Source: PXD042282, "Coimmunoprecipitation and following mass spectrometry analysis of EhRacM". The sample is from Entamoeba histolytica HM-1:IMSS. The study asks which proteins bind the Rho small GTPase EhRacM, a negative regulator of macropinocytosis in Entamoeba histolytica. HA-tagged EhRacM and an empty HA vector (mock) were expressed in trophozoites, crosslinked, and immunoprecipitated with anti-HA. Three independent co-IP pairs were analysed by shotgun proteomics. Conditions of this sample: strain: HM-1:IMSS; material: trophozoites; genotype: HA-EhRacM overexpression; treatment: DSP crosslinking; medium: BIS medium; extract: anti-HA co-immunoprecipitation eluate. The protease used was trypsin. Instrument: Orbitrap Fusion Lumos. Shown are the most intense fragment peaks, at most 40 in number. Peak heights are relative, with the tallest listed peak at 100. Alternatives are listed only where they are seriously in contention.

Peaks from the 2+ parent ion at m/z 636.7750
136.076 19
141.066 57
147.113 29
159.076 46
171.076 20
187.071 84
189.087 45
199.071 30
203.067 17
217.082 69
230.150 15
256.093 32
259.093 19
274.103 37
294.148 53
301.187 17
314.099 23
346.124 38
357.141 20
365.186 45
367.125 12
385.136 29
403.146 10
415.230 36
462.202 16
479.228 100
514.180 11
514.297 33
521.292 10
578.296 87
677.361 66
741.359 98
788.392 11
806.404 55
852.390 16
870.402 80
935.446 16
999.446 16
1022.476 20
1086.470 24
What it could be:
1. ADSEEYVNAM[Oxidation]K, 0.99
Chemical formula: C52H81N13O22S
Theoretical neutral mass: 1271.5340 Da
Precursor error: +1.1 ppm
Bonds covered: 9 of 10
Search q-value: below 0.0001
Source protein: nucleoside-diphosphate kinase (EHI_104360, C4LZ47)
Fragment annotation:
* 136.076 = Imm-Y
* 147.113 = y1
* 159.076 = a2
* 187.071 = b2
* 189.087 = SE-CO internal
* 199.071 = SE-H2O internal
* 203.067 = DS internal
* 217.082 = SE internal
* 230.150 = y2-CH4SO
* 256.093 = b3-H2O
* 259.093 = EE internal
* 274.103 = b3
* 294.148 = y2
* 301.187 = y3-CH4SO
* 346.124 = SEE internal
* 365.186 = y3
* 385.136 = b4-H2O
* 403.146 = b4
* 415.230 = y4-CH4SO
* 462.202 = y4-NH3
* 479.228 = y4
* 514.180 = b5-H2O
* 514.297 = y5-CH4SO
* 578.296 = y5
* 677.361 = y6-CH4SO
* 741.359 = y6
* 806.404 = y7-CH4SO
* 852.390 = y7-H2O
* 870.402 = y7
* 935.446 = y8-CH4SO
* 999.446 = y8
* 1022.476 = y9-CH4SO
* 1086.470 = y9